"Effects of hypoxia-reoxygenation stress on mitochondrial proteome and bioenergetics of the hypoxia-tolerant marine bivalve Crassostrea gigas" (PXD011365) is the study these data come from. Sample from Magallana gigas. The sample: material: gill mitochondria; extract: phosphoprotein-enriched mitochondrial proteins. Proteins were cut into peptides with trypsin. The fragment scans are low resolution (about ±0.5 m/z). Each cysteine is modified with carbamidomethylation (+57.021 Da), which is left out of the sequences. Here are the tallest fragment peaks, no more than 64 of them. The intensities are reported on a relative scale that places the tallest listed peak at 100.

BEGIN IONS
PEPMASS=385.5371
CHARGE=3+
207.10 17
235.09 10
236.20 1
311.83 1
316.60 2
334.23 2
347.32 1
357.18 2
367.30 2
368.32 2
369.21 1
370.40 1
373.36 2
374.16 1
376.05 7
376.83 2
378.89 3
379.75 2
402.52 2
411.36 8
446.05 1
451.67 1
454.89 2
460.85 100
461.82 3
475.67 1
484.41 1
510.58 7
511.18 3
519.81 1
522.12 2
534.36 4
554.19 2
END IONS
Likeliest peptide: SFVQAFRDGK
Assignment confidence: very strong
Competing matches: none found
Molecular formula: C52H79N15O15
Calculated mass: 1153.5880 Da
Mass error: +1.3 ppm
Matched intensity: 70%
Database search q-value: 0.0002
Measured neutral mass: 1153.589 Da
Order taken from the database: Q4-K10
Fragment annotation:
mz,ion
207.10,a2
235.09,b2
411.36,y7^2+
460.85,y8^2+
534.36,y9^2+